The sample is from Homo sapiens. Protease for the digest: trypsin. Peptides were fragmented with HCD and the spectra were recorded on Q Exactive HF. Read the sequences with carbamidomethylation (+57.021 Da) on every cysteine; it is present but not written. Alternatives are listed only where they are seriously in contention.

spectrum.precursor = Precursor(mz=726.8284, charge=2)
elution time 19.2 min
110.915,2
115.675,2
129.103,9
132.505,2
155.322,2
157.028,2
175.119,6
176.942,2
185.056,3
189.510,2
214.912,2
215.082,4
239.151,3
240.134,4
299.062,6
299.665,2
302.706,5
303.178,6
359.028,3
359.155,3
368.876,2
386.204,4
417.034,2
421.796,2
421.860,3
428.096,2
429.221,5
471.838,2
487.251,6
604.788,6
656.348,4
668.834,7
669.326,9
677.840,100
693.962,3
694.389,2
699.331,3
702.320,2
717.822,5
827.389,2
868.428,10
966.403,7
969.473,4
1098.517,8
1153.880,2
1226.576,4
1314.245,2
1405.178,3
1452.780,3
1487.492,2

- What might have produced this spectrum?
  KQETPDQVGS[+79.9663]QR
How sure: 99%
Also possible: none found

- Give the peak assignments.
  175.119  y1
239.151  b2-18
240.134  b2-17
303.178  y2
359.155  QET internal
386.204  b3
429.221  y4-98
487.251  b4
656.348  y6-98
677.840  prec-98^2
699.331  b6
717.822  prec-18^2
827.389  b7
868.428  y8-98
966.403  y8
969.473  y9-98
1098.517  y10-98
1226.576  y11-98

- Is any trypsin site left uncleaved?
  1: after K1.

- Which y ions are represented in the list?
  y1, y2 and y8.

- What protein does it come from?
  Protein kinase C epsilon type (PRKCE, Q02156), residues 225 to 236.